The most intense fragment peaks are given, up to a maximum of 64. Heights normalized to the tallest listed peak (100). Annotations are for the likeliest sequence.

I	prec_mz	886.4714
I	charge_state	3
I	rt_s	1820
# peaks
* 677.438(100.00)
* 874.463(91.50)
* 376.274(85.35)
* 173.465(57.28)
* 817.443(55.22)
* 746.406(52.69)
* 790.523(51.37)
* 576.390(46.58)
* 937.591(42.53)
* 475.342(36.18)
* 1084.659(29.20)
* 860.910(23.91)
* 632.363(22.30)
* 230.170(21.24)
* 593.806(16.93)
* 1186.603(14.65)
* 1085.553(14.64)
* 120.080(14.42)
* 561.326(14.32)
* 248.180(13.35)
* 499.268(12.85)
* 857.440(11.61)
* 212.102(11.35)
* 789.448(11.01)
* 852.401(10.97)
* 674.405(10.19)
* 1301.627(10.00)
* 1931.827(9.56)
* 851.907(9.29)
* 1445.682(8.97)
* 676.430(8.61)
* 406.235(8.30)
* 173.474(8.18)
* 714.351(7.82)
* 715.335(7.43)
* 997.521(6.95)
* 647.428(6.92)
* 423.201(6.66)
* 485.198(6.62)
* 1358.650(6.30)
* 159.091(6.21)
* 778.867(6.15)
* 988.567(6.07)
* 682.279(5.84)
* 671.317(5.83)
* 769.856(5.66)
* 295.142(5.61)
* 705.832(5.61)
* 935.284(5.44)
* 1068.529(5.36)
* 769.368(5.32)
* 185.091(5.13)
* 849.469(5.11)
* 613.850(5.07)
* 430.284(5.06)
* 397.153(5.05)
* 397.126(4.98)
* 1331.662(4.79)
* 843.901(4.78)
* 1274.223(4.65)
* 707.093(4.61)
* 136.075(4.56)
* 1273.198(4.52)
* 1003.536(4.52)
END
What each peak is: [(376.274, "y1+ +K[+229.1629]"), (475.342, "y2+ +V"), (576.390, "y3+ +T"), (677.438, "y4+ +T"), (790.523, "y5+ +I"), (937.591, "y6+ +F"), (1084.659, "y7+ +F"), (430.284, "b2+ +[+229.1629]-LS"), (561.326, "b3+ +M"), (632.363, "b4+ +A"), (746.406, "b5+ +N"), (817.443, "b6+ +A"), (874.463, "b7+ +G"), (1085.553, "b9+ +PN"), (1186.603, "b10+ +T"), (1301.627, "b11+ +N[+0.9840]"), (1358.650, "b12+ +G"), (1445.682, "b13+ +S"), (857.440, "b7-NH3+"), (1068.529, "b9-NH3+"), (789.448, "a6+"), (212.102, "internal-PN"), (295.142, "internal-FF"), (423.201, "internal-QFF"), (485.198, "internal-PNTN[+0.9840]G"), (120.080, "immonium F"), (230.170, "intact tag")]
Ranked matches:
* [+229.1629]-LSMANAGPNTN[+0.9840]GSQFFITTVK[+229.1629] (0.98)
Modified residues: a TMT 6/10/11-plex tag on the N-terminus, deamidation on N11 and a TMT 6/10/11-plex tag on K21; Molecular formula: C112[13C]8H191N27[15N]2O36S; Calculated monoisotopic mass: 2656.3936 Da; Intensity explained: 70%; Backbone bonds with an ion: 18 of 20; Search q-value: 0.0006; Species: Chaetomium thermophilum; Measured neutral mass: 2656.392 Da

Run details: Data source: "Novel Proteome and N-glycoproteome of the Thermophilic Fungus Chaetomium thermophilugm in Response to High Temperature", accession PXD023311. Sample from Thermochaetoides thermophila. Recorded for this sample: strain: CGMCC 3.17990; material: mycelium; medium: CCM medium; time: 3 days growth; temperature: 30, 50 and 55 °C mixed in one TMT set; fraction: 1. The protease here was trypsin. The spectra come from Q Exactive Plus, and fragmentation was by HCD.